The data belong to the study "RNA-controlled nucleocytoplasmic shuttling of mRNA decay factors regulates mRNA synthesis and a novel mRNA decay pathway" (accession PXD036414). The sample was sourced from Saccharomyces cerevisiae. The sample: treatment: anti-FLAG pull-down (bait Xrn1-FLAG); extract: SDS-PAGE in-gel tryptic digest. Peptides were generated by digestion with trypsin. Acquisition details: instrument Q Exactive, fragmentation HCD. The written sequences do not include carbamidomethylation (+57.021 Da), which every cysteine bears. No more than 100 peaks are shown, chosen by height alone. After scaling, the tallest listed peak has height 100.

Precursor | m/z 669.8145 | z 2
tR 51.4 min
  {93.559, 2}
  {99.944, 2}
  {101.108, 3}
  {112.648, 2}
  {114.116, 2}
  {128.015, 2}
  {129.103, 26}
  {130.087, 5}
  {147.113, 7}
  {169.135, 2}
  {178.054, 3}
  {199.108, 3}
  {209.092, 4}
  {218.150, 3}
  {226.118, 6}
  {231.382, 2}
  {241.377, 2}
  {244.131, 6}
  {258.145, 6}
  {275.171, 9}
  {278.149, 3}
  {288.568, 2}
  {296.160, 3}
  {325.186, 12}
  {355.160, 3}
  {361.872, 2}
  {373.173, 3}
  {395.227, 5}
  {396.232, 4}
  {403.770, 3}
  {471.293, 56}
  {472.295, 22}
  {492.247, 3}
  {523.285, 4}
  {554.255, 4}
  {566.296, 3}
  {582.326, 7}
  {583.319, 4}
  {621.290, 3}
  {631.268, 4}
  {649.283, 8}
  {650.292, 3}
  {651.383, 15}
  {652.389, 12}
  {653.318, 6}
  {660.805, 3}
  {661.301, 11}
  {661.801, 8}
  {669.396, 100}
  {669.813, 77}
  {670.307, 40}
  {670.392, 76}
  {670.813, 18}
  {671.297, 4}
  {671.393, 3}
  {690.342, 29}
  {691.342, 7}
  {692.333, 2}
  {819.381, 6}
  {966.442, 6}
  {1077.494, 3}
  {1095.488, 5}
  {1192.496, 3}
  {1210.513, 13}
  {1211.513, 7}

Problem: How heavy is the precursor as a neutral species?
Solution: Computed: 1337.614 Da. Method: (m/z − 1.00728) × 2.

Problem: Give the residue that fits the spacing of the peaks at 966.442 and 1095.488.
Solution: The spacing of 129.046 matches glutamate (E), whose residue mass is 129.043.

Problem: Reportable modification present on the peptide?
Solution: Nope.

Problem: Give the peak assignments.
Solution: 669.813 precursor++; 690.342 y7; 129.103 y1-H2O; 1210.513 y11; 661.301 precursor-NH3++; 661.801 precursor-NH3++ isotope; 649.283 b5; 691.342 y7 isotope; 147.113 y1; 1211.513 y11 isotope; 819.381 y8; 226.118 b2-H2O; 966.442 y9; 244.131 b2; 1095.488 y10; 130.087 y1-NH3; 631.268 b5-H2O; 218.150 y2; 650.292 b5 isotope; 1077.494 y10-H2O; 355.160 b3-H2O; 660.805 precursor-H2O++; 621.290 a5; 101.108 a1; 1192.496 b11; 373.173 b3

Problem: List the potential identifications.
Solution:
- KDEFEPSSNSAK (0.99)

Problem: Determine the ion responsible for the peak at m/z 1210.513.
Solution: mz=1210.513; ion=y11; description=the last 11 residues (DEFEPSSNSAK), charge 1+